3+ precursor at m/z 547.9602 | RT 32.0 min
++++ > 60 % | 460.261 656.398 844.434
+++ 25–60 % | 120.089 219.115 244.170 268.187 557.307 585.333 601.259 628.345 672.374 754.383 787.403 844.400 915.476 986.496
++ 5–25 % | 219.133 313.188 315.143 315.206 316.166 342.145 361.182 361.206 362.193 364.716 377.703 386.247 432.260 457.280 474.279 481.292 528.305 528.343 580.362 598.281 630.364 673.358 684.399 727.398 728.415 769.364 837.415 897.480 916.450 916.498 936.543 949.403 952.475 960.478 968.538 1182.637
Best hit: FAVAAPVAAGDSGAAAAPK
Match probability: 0.99
Modified residues: none | Formula: C73H116N20O23 | Calculated mass: 1640.8522 Da | Error: +4.0 ppm | Bond coverage: 14 of 18 | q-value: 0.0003 | Precursor neutral mass: 1640.859 Da
Assigned peaks:
244.170  y2
315.206  y3
386.247  y4
457.280  y5
528.305  y6
585.333  y7
672.374  y8
787.403  y9
844.400  y10
915.476  y11
986.496  y12
1182.637  y14
219.115  b2
460.261  b5
557.307  b6
656.398  b7
727.398  b8
769.364  y9-H2O
897.480  y11-H2O
952.475  b11-H2O
432.260  a5
313.188  AVAA internal

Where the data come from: Organisms in this study: Arabidopsis thaliana and Zea mays. Digestion of the proteins employed trypsin. Source instrument: TripleTOF 5600.